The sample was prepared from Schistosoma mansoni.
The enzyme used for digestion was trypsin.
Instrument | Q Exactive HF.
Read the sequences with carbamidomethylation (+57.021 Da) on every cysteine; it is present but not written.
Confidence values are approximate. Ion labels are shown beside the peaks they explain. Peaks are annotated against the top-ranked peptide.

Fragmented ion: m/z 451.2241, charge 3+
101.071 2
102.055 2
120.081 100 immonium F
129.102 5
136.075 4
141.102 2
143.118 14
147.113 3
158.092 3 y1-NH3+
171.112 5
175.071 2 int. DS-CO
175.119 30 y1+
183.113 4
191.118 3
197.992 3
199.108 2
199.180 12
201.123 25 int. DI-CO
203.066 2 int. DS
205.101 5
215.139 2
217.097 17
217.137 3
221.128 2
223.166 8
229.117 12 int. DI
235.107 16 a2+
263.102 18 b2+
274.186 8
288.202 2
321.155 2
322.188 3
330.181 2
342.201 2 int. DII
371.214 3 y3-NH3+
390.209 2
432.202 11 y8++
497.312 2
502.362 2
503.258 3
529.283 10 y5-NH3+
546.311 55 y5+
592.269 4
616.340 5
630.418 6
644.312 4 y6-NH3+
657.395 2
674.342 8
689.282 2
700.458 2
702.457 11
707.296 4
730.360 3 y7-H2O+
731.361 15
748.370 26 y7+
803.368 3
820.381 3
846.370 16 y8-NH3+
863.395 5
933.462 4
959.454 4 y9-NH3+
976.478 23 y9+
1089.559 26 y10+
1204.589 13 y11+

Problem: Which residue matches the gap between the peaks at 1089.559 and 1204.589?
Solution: With a residue mass of 115.027, aspartate (D) matches the gap of 115.030.

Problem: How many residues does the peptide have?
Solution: Peptide length = 12 residues.

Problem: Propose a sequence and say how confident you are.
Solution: FDIIDSDGTGRR 99%